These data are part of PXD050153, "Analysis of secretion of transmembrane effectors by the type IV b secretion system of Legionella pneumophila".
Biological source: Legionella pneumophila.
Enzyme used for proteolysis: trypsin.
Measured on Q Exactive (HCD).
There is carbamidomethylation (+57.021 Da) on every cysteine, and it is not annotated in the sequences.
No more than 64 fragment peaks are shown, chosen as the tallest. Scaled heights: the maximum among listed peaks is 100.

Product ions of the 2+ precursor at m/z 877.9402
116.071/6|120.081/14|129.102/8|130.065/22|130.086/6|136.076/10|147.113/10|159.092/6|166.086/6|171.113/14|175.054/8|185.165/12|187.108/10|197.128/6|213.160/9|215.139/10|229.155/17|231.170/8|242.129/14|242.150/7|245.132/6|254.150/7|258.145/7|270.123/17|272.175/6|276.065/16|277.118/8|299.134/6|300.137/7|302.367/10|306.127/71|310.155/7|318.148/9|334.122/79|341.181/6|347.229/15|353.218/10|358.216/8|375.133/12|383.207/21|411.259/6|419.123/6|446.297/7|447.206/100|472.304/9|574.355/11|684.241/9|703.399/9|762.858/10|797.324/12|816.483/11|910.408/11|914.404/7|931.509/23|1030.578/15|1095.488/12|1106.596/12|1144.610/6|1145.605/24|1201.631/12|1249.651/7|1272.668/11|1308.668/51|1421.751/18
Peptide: M[Oxidation]WIYDVDLEQVTVK
Reliability: secure
Molecular formula: C80H123N17O25S
Monoisotopic mass: 1753.8597 Da
Intensity explained: 57%
Bond coverage: 11 of 13
Stretches of unproven order: M1-W2, T12-V13
Fragment assignments: 129.102 = y1-H2O; 130.086 = y1-NH3; 136.076 = immonium Y; 147.113 = y1; 159.092 = immonium W; 229.155 = y2-NH3; 270.123 = b2-CH4SO; 306.127 = a2; 334.122 = b2; 347.229 = y3; 383.207 = b3-CH4SO; 446.297 = y4; 447.206 = b3; 574.355 = y5; 703.399 = y6; 816.483 = y7; 931.509 = y8; 1030.578 = y9; 1145.605 = y10; 1308.668 = y11; 1421.751 = y12